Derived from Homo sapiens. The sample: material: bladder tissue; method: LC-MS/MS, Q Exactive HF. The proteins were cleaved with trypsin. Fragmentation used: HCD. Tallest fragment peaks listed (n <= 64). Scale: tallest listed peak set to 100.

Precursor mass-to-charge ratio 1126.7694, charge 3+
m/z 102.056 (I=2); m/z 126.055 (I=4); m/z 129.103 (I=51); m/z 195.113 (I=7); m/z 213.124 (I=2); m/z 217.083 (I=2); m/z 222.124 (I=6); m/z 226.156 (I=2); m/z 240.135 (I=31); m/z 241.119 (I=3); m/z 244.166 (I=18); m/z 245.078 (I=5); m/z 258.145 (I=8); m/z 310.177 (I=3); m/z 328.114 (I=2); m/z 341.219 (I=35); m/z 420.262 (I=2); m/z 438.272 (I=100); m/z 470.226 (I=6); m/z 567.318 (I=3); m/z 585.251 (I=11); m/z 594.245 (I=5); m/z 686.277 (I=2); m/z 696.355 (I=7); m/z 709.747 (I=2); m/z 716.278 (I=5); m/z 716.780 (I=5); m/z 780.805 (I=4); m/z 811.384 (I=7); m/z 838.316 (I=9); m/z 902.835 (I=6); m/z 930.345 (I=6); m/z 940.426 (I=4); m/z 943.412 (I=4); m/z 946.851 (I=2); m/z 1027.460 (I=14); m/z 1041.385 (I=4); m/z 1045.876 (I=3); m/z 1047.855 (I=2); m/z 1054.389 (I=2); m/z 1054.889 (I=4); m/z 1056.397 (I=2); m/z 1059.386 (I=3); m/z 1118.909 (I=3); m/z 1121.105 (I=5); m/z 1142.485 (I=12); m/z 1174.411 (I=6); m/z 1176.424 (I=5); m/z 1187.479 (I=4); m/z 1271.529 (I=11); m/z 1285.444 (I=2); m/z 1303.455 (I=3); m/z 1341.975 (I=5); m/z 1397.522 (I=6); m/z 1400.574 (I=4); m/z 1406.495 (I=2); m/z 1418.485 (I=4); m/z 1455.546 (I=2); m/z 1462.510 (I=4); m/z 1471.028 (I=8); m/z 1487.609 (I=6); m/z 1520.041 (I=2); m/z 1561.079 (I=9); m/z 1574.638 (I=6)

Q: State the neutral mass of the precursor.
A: 3377.286 Da, i.e. (m/z − 1.00728) × 3.

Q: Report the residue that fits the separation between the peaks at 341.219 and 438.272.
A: Subtraction gives 97.053, which matches the residue mass of proline (P) (97.053).

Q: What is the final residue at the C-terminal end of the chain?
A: K = lysine.

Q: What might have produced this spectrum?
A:
- KEPDDSRDEDEDEDESSEEDSEDEEPPPK (99%)

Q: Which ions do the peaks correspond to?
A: 102.056 (imm. E), 129.103 (y1-H2O+), 195.113 (internal PP), 217.083 (internal ES), 226.156 (y2-H2O+), 240.135 (b2-H2O+), 241.119 (b2-NH3+), 244.166 (y2+), 245.078 (internal DE), 258.145 (b2+), 328.114 (internal PDD), 341.219 (y3+), 420.262 (y4-H2O+), 438.272 (y4+), 470.226 (b4+), 567.318 (y5+), 585.251 (b5+), 594.245 (b10++), 686.277 (internal PDDSRD), 696.355 (y6+), 716.278 (b12++), 716.780 (b12++ iso1), 780.805 (b13++), 811.384 (y7+), 838.316 (b14++), 902.835 (b15++), 940.426 (y8+), 943.412 (b8+), 1027.460 (y9+), 1045.876 (b18-NH3++), 1054.389 (b18++), 1054.889 (b18++ iso1), 1118.909 (b19++), 1142.485 (y10+), 1176.424 (b20++), 1187.479 (b10+), 1271.529 (y11+), 1341.975 (b23++), 1397.522 (y24++), 1400.574 (y12+), 1406.495 (b24++), 1462.510 (b25-NH3++), 1471.028 (b25++), 1487.609 (y13+), 1561.079 (y27++), 1574.638 (y14+)

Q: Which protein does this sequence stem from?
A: Heterochromatin protein 1-binding protein 3 (HP1BP3, Q5SSJ5), residues 426 to 454.

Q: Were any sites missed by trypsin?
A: Missed cleavages: 2; C-terminal to K1 and R7.

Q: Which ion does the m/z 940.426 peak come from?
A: That peak, m/z 940.426, is y8+: the last 8 residues (EDEEPPPK), charge 1+.